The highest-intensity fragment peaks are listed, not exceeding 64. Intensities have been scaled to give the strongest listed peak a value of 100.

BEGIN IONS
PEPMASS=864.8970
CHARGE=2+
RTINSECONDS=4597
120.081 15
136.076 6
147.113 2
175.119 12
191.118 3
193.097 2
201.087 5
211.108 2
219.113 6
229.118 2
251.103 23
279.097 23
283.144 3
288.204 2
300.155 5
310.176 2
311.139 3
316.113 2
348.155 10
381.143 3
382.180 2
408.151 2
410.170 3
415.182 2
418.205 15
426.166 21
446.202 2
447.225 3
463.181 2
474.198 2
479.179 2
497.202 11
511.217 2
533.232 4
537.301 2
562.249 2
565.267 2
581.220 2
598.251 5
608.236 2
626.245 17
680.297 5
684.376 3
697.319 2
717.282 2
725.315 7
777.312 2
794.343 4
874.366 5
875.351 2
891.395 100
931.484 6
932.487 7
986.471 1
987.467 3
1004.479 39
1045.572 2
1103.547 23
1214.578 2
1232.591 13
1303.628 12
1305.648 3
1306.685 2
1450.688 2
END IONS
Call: DYFAEVLPNFDQDR
Certainty: confident, 99%
Close rivals: -
Modified residues: none; Formula: C78H109N19O26; Explained intensity: 88%; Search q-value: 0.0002; Taxon: Segatella baroniae; Neutral mass: 1727.779 Da; Residues the ladder does not order: D1-Y2, Q12-D13
What each peak is:
891.395 → y7
1004.479 → y8
279.097 → b2
1103.547 → y9
251.103 → a2
426.166 → b3
626.245 → b5
120.081 → F immonium
418.205 → y3
1232.591 → y10
1303.628 → y11
175.119 → y1
497.202 → b4
348.155 → int. FAE
725.315 → b6
219.113 → int. FA
136.076 → Y immonium
874.366 → y7-NH3
598.251 → a5
300.155 → int. AEV
680.297 → y5
201.087 → int. AE
533.232 → y4
794.343 → y6
447.225 → int. FAEV
311.139 → int. YF
283.144 → int. YF-CO
191.118 → int. FA-CO
446.202 → y7++
697.319 → a6
211.108 → int. EV-H2O
1214.578 → y10-H2O
608.236 → b5-H2O
1450.688 → y12
717.282 → int. PNFDQD
511.217 → int. YFAE
474.198 → int. PNFD
229.118 → int. EV
408.151 → b3-H2O
777.312 → y6-NH3
986.471 → y8-H2O

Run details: The material is from Segatella baroniae B14. Conditions of this sample: strain: B14; material: cells; medium: M2-B. Digestion of the proteins employed trypsin. Instrument = Q Exactive HF; fragmentation = HCD.